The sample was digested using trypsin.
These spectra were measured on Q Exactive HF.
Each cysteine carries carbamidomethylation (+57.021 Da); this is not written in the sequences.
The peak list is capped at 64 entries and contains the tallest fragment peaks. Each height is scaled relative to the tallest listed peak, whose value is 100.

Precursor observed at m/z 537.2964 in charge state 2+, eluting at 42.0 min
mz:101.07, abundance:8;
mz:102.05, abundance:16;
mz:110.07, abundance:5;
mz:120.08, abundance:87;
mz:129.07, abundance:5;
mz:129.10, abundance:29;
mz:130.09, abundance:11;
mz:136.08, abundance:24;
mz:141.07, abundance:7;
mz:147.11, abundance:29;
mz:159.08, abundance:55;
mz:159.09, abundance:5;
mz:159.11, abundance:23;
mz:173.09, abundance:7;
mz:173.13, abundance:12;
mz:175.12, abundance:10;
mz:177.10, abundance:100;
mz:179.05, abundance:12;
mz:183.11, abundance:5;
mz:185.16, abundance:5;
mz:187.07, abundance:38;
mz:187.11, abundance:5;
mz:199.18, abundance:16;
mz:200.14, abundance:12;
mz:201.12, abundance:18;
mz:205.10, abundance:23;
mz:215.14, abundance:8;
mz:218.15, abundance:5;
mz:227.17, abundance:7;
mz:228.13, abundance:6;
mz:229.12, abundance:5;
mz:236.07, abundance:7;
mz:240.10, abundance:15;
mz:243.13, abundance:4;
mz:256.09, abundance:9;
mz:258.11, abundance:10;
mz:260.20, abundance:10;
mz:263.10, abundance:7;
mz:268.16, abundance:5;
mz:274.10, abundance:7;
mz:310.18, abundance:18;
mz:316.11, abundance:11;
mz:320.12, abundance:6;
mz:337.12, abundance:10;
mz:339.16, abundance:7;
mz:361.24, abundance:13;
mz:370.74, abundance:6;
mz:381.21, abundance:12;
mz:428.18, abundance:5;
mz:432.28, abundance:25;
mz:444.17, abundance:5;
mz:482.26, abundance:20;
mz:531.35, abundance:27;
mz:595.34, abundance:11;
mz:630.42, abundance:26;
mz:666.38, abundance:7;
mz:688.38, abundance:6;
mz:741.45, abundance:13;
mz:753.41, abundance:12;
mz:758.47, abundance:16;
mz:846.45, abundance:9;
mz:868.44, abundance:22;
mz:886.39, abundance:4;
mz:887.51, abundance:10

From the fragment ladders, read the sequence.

The neutral mass calculated from the precursor m/z 537.2964 and charge 2+ is 1072.578 Da.

y ladder, starting at 19.018 for water plus a proton, read from the C-terminus:
y1 147.11: +128.09 = K
y2 260.20: +113.09 = L/I
y3 361.24: +101.04 = T
y4 432.28: +71.04 = A
y5 531.35: +99.07 = V
y6 630.42: +99.07 = V
y7 758.47: +128.05 = Q
y8 887.51: +129.04 = E
Intact peptide (MH+) less the final y ion: 186.08 = a gap consistent with W, or A + D, or E + G

b ladder, read from the N-terminal end, beginning with a proton (1.007):
b? 187.07: +186.06 = a gap consistent with W, or A + D, or E + G
b? 316.11: +129.04 = E
b? 444.17: +128.06 = Q

These steps get as far as [186.06]EQVVATLK, leaving the gaps open. L stands for leucine or isoleucine, which have the same mass.

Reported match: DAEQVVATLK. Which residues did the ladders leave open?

186.06 = DA (calculated 186.064)
Peptide mass: 1072.576 Da (calculated).

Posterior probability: 99%
What each peak is:
mz,ion
101.07,imm(Q)
102.05,imm(E)
129.10,y1-H2O
130.09,y1-NH3
147.11,y1
159.08,a2
187.07,b2
260.20,y2
316.11,b3
361.24,y3
370.74,y7-H2O^2
432.28,y4
444.17,b4
531.35,y5
630.42,y6
741.45,y7-NH3
758.47,y7
887.51,y8
Further peaks fit a co-eluting peptide: GFDSAITAYK (2+), giving b2 205.10, y2 310.18, b3 320.12, y3 381.21, y4 482.26, y5 595.34, y6 666.38, y7 753.41, y8 868.44